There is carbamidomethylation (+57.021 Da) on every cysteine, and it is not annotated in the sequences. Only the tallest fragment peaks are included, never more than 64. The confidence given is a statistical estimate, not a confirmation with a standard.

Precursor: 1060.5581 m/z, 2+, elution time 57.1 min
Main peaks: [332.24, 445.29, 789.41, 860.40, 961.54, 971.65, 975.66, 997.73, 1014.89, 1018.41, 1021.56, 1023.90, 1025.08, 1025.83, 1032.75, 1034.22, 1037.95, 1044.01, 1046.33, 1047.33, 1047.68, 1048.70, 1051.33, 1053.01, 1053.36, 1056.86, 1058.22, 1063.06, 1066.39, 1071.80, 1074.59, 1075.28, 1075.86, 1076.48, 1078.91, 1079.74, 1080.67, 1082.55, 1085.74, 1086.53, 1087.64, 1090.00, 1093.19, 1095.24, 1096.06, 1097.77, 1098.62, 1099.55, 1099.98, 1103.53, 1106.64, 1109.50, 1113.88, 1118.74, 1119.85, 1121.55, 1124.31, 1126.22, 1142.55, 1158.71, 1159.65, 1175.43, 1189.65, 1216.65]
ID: AIFLIQSMLQDAGVDVNTGK (strong)
Modifications: none; Chemical formula: C93H154N24O30S; Monoisotopic mass: 2119.0983 Da; Error: +1.6 ppm; Protein match: DNA helicase (Nmar_0242, A9A310); Location: 597-616; Neutral mass: 2119.102 Da
Peak labels: 789.41 [y8], 860.40 [y9], 975.66 [y10], 1103.53 [y11], 1216.65 [y12], 1025.08 [y19++], 332.24 [b3], 445.29 [b4], 1051.33 [precursor-H2O++]

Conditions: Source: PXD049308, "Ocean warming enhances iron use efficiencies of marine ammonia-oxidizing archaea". The biological source of the sample is Nitrosopumilus maritimus SCM1. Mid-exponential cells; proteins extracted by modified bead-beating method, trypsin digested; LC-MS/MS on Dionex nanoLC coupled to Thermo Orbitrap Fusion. The sample: strain: SCM1; material: whole cells; medium: trace metal clean medium with 1 mM ammonia. The digestion used trypsin. Recorded on Orbitrap Fusion. Fragment tolerance: 0.5 m/z.